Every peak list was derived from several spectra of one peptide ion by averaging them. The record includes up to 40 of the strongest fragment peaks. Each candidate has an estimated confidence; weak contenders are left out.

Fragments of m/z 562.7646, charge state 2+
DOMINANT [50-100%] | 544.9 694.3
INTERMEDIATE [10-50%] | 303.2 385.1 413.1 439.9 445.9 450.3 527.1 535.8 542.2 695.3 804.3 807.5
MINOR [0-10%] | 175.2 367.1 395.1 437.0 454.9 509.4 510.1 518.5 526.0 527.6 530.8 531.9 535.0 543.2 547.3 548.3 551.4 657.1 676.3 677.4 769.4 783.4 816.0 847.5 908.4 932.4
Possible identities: {"ESTIEDFQR": "near certain, 99%"}
Elemental formula: C47H73N13O19
Calculated monoisotopic mass: 1123.5146 Da
Share of listed intensity explained: 56%
Order not shown by the fragments: E1-S2, E5-D6
Peak assignments:
m/z 175.2: y1
m/z 303.2: y2
m/z 413.1: b4-H2O
m/z 445.9: y7-H2O^2
m/z 450.3: y3
m/z 454.9: y7^2
m/z 542.2: b5-H2O
m/z 543.2: b5-H2O+i
m/z 547.3: y4-H2O
m/z 548.3: y4-NH3
m/z 676.3: y5-H2O
m/z 694.3: y5
m/z 695.3: y5+i
m/z 804.3: b7-H2O
m/z 807.5: y6
m/z 908.4: y7
m/z 932.4: b8-H2O

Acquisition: Origin (species): Schizosaccharomyces pombe. Dissociation method: CID. Expect fragment mass errors of up to 0.5 m/z.